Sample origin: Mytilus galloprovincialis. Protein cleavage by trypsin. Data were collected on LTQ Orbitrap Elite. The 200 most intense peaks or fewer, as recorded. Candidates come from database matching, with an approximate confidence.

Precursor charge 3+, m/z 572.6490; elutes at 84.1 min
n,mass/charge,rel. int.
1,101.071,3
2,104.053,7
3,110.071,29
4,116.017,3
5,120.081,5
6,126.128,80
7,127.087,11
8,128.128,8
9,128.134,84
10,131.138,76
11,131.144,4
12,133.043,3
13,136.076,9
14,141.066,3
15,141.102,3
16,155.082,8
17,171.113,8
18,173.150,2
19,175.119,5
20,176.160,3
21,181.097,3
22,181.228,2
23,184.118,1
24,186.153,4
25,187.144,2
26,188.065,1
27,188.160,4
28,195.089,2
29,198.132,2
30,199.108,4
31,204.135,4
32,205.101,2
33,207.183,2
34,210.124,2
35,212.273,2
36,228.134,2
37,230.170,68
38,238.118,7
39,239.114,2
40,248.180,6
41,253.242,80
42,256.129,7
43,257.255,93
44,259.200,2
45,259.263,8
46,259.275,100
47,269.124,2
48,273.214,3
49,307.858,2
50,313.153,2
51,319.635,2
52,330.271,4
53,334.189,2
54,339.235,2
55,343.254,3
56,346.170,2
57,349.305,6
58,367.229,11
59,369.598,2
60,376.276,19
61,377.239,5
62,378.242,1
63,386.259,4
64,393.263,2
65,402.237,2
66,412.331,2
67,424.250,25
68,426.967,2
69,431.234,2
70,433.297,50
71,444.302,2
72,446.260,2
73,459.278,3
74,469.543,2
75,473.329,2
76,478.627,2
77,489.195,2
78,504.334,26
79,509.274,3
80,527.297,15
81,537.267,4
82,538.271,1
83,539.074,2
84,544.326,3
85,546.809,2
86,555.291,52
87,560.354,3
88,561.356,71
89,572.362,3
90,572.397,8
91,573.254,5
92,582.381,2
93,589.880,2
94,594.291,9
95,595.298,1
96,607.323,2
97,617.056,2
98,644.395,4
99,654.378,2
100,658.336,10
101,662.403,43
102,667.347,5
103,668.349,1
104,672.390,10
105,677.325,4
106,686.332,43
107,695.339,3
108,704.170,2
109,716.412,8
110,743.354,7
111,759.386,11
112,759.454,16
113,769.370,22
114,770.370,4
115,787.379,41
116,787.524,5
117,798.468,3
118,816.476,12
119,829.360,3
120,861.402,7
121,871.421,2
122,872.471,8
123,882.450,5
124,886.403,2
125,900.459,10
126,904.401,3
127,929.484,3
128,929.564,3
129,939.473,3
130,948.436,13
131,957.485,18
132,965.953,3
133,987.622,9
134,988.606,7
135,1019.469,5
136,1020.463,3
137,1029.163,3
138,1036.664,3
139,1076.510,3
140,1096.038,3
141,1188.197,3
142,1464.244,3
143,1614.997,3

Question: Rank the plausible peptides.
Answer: {"[TMT6plex]-HGMMTLGPTGAGK[TMT6plex]": 0.99}

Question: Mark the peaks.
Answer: 376.28 y1 | 433.30 y2 | 504.33 y3 | 561.36 y4 | 662.40 y5 | 759.45 y6 | 816.48 y7 | 929.56 y8 | 367.23 b1 | 184.12 b1++ | 424.25 b2 | 555.29 b3 | 686.33 b4 | 787.38 b5 | 900.46 b6 | 957.49 b7 | 544.33 y4-NH3 | 644.40 y5-H2O | 798.47 y7-H2O | 769.37 b5-H2O | 882.45 b6-H2O | 939.47 b7-H2O | 339.24 a1 | 527.30 a3 | 658.34 a4 | 759.39 a5 | 872.47 a6 | 929.48 a7 | 127.09 int. GP-CO | 155.08 int. GP | 171.11 int. LG | 181.10 int. PT-H2O | 199.11 int. PT | 238.12 int. GPT-H2O | 256.13 int. GPT | 313.15 int. GPTG | 104.05 imm M | 110.07 imm H | 230.17 whole tag | 126.13 reporter ion | 128.13 reporter ion | 128.13 reporter ion | 131.14 reporter ion | 131.14 reporter ion | 770.37 b5-H2O 13C

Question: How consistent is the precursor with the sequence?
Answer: From the calculated m/z, 572.6494, an error of -0.7 ppm follows.

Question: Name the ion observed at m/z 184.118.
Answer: The annotation at m/z 184.118 is b1++, which stands for the first residue (H), charge 2+.

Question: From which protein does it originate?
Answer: Dynein heavy chain, axonemal (MGAL_10B085544, A0A8B6FT09), residues 2269 to 2281 (shared; other genes: 1).